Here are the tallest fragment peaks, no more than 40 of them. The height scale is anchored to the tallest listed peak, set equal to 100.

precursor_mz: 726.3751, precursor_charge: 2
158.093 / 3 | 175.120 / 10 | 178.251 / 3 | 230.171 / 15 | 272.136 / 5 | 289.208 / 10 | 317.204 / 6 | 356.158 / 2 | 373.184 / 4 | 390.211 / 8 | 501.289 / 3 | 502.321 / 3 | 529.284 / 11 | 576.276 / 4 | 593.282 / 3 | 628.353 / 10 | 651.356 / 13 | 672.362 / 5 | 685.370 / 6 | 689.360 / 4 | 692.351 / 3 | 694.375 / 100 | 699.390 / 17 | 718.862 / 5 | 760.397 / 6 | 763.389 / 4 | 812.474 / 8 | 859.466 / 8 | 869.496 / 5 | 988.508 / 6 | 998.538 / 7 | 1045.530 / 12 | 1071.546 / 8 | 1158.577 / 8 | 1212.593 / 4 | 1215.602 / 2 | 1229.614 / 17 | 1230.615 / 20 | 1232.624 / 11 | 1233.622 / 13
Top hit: (+229.16)-SM(+15.99)EVAIGETNR
Estimated confidence: very high
Chemical formula: C56[13C]4H103N16[15N]O22S
Monoisotopic mass: 1450.7289 Da
Precursor mass error: +4.7 ppm
Bonds covered: 8 of 10
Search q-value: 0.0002
Organism: Desulfitobacterium hafniense
Observed mass: 1450.736 Da
Order not shown by the fragments: G7-E8, T9-N10
Peak labels:
y1-NH3 158.093
y1 175.120
whole tag 230.171
y2-NH3 272.136
a1 289.208
b1 317.204
y3-NH3 373.184
y3 390.211
b3-CH4SO 529.284
y5 576.276
b3 593.282
b4-CH4SO 628.353
y6 689.360
b4 692.351
precursor-CH4SO^2 694.375
b5-CH4SO 699.390
y7 760.397
b5 763.389
b6-CH4SO 812.474
y8 859.466
b7-CH4SO 869.496
y9 988.508
b8-CH4SO 998.538
y10-CH4SO 1071.546

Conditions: Sampled organism(s): Desulfitobacterium hafniense DCB-2. Sample details: strain: DCB-2; material: cells; extract: OFF-Gel peptide fraction; fraction: 02. Protease used: trypsin. The instrument in this experiment was Orbitrap Fusion Lumos; ions were fragmented by HCD.